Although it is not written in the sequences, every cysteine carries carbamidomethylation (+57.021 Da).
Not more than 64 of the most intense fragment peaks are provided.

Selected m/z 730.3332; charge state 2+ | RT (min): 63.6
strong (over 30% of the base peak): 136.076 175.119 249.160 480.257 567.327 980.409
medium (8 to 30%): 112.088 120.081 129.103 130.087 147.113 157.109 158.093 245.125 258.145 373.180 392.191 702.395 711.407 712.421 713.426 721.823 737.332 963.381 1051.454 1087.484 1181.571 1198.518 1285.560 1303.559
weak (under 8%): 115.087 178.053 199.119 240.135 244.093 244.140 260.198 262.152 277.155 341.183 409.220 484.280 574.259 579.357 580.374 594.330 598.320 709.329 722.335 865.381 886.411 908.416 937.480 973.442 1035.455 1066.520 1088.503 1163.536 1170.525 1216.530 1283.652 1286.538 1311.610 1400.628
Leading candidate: RSENSYQDAFSR [0.99]
PTMs: none; Formula: C60H90N20O23; Error: +2.1 ppm; Explained intensity: 60%; Bonds covered: 11 of 11; From protein: Histone-lysine N-methyltransferase SETD1A (SETD1A, O15047); Organism: Homo sapiens; Precursor neutral mass: 1458.652 Da; Order not shown by the fragments: none
Assignments: [(112.088, "imm R-NH3"), (120.081, "imm F"), (136.076, "imm Y"), (157.109, "y1-H2O+"), (158.093, "y1-NH3+"), (175.119, "y1+"), (244.093, "EN internal"), (244.140, "b2+"), (245.125, "y2-NH3+"), (262.152, "y2+"), (373.180, "b3+"), (392.191, "y3-NH3+"), (409.220, "y3+"), (480.257, "y4+"), (574.259, "b5+"), (709.329, "a6+"), (721.823, "p-NH3++"), (737.332, "b6+"), (865.381, "b7+"), (886.411, "y7+"), (963.381, "b8-NH3+"), (973.442, "y8+"), (980.409, "b8+"), (1051.454, "b9+"), (1087.484, "y9+"), (1170.525, "a10+"), (1198.518, "b10+"), (1216.530, "y10+"), (1285.560, "b11+"), (1286.538, "y11-NH3+"), (1303.559, "y11+")]

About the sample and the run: Organism(s): Homo sapiens. Conditions of this sample: strain: HEK293T; material: cells; method: Q Exactive, data-dependent MS/MS. Peptides were generated by digestion with trypsin. These are HCD spectra.